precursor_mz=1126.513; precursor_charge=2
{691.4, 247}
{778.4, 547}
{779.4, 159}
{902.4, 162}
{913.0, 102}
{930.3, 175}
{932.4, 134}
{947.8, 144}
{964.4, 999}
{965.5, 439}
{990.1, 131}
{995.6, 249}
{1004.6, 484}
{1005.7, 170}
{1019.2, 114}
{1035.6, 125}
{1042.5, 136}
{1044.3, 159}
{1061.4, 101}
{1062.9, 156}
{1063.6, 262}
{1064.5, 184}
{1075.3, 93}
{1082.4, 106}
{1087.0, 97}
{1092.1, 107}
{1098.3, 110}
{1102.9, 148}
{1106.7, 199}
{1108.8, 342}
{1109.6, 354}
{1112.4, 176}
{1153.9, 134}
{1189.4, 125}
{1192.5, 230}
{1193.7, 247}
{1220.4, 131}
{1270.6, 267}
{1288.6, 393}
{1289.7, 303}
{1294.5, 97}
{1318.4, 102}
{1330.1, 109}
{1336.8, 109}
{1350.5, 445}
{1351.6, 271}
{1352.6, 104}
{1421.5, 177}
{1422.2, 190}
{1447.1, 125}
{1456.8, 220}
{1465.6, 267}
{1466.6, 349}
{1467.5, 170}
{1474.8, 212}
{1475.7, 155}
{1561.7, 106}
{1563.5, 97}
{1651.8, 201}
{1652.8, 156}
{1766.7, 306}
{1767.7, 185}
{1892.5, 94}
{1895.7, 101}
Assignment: MILQDWDGTEVWSSGGEDVK
Probability correct: 0.99
Modifications: none | Elemental formula: C98H146N24O35S | Theoretical neutral mass: 2251.0103 Da | Bonds covered: 10 of 19 | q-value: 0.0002
Fragment ions:
{691.4, 247} [y7+]
{778.4, 547} [y8+]
{779.4, 159} [y8+ isotope]
{902.4, 162} [b7+]
{913.0, 102} [unknown]
{930.3, 175} [unknown]
{932.4, 134} [unknown]
{947.8, 144} [unknown]
{964.4, 999} [y9+]
{965.5, 439} [y9+ isotope]
{990.1, 131} [unknown]
{995.6, 249} [unknown]
{1004.6, 484} [y18++]
{1005.7, 170} [unknown]
{1019.2, 114} [unknown]
{1035.6, 125} [unknown]
{1042.5, 136} [b9-H2O+]
{1044.3, 159} [unknown]
{1061.4, 101} [unknown]
{1062.9, 156} [unknown]
{1063.6, 262} [y10+]
{1064.5, 184} [y10+ isotope]
{1075.3, 93} [unknown]
{1082.4, 106} [unknown]
{1087.0, 97} [unknown]
{1092.1, 107} [unknown]
{1098.3, 110} [unknown]
{1102.9, 148} [unknown]
{1106.7, 199} [unknown]
{1108.8, 342} [unknown]
{1109.6, 354} [unknown]
{1112.4, 176} [unknown]
{1153.9, 134} [unknown]
{1189.4, 125} [b10+]
{1192.5, 230} [y11+]
{1193.7, 247} [unknown]
{1220.4, 131} [unknown]
{1270.6, 267} [b11-H2O+]
{1288.6, 393} [b11+]
{1289.7, 303} [b11+ isotope]
{1294.5, 97} [unknown]
{1318.4, 102} [unknown]
{1330.1, 109} [unknown]
{1336.8, 109} [unknown]
{1350.5, 445} [y13+]
{1351.6, 271} [y13+ isotope]
{1352.6, 104} [unknown]
{1421.5, 177} [unknown]
{1422.2, 190} [unknown]
{1447.1, 125} [unknown]
{1456.8, 220} [unknown]
{1465.6, 267} [y14+]
{1466.6, 349} [unknown]
{1467.5, 170} [unknown]
{1474.8, 212} [b12+]
{1475.7, 155} [b12+ isotope]
{1561.7, 106} [b13+]
{1563.5, 97} [unknown]
{1651.8, 201} [y15+]
{1652.8, 156} [y15+ isotope]
{1766.7, 306} [y16+]
{1767.7, 185} [y16+ isotope]
{1892.5, 94} [unknown]
{1895.7, 101} [unknown]

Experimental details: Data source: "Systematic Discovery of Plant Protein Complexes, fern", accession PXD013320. organism=Ceratopteris richardii. Conditions of this sample: run type: fraction series; material: frond extract; extract: native extract, size exclusion chromatography. Protein cleavage by trypsin. Which instrument? Orbitrap Fusion. Low-resolution MS/MS; allow 0.5 m/z on fragment masses.